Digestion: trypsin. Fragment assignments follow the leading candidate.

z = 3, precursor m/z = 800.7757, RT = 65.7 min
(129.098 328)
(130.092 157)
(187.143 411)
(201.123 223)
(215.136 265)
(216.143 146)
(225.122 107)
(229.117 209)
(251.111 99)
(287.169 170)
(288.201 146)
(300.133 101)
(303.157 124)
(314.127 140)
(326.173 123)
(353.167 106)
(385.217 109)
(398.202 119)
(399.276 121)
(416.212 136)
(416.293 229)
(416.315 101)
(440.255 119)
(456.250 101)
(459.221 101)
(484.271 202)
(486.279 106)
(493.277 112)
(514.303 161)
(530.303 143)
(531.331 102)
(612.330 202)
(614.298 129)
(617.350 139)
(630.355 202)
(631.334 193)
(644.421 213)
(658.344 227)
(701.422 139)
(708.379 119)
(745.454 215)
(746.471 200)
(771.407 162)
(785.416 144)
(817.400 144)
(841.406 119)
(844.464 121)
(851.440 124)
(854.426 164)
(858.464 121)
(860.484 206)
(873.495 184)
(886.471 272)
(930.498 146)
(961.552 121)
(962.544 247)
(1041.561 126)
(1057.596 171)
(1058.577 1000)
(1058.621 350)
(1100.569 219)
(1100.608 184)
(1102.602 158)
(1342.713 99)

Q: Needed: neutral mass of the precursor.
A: M = (m/z − 1.00728) × 3 = 2399.305 Da.

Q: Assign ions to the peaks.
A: 416.29: y3 +RIK; 531.33: y4 +D; 644.42: y5 +I; 745.45: y6 +T; 860.48: y7 +D; 1058.58: y9 +PT; 708.38: y12++ +DIE; 215.14: b2 +TL; 630.36: b6; 493.28: b9++ +IEI; 1100.57: b10 +D; 1342.71: b12 +IE; 399.28: y3-NH3; 514.30: y4-NH3; 1041.56: y9-NH3; 484.27: b5-NH3; 612.33: b6-H2O; 187.14: a2; 287.17: TGK internal; 385.22: IDR internal; 416.21: TGKE internal

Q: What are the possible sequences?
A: {"TLTGKEIEIDIEPTDTIDRIK": 0.99}

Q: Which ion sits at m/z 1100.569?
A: For m/z 1100.569, the assignment is b10: the first 10 residues (TLTGKEIEID), charge 1+.

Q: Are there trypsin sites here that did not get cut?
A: Yes: after K5 and R19 (2 in all).

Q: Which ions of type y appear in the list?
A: y3, y4, y5, y6, y7, y9 and y12.

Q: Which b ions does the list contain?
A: b2, b6, b9, b10 and b12.